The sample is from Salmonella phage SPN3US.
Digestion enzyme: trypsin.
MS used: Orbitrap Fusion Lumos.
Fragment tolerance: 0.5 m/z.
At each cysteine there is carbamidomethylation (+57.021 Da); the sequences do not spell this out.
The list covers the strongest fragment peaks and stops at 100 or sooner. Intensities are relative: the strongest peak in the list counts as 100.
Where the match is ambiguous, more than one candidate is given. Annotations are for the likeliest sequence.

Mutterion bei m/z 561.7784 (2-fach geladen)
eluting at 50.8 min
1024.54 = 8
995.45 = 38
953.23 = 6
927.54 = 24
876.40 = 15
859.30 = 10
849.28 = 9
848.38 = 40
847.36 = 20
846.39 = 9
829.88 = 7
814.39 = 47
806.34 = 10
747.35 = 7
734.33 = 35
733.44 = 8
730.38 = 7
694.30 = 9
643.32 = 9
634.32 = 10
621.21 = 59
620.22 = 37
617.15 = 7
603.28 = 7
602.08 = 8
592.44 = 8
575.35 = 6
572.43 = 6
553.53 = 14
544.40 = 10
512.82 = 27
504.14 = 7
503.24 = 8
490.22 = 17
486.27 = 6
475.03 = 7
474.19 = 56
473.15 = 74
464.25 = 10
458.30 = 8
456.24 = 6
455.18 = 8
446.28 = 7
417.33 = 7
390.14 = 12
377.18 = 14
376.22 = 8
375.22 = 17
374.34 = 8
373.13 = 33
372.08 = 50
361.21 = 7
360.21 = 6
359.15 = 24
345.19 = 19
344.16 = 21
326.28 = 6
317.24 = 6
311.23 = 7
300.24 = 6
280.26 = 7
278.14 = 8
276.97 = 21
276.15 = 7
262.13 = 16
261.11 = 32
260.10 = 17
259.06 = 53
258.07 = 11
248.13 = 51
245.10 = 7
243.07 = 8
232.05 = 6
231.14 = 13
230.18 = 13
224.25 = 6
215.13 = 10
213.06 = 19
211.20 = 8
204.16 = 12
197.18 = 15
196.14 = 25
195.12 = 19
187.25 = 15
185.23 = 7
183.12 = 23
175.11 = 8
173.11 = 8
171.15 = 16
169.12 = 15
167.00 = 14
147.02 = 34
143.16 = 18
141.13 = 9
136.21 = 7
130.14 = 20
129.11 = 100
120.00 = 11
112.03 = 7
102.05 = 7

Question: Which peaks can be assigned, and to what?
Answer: {"102.05": "a(1)", "120.00": "imm F", "129.11": "y(1)-H2O", "147.02": "y(1)", "204.16": "y(2)", "243.07": "y(3)-H2O", "259.06": "b(2)-H2O", "261.11": "y(3)", "276.97": "b(2)", "372.08": "b(3)-H2O", "390.14": "b(3)", "455.18": "y(5)-H2O", "473.15": "y(5)", "503.24": "b(4)", "620.22": "y(6)", "733.44": "y(7)", "747.35": "b(6)", "846.39": "y(8)"}

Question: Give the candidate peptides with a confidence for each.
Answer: EM(+15.99)LLFPDGGK, 99%

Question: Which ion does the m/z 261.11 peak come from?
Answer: m/z 261.11: y(3), the last 3 residues (GGK), charge 1+.

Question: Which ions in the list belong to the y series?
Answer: y1, y2, y3, y5, y6, y7 and y8.

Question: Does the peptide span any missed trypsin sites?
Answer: Missed sites: 0.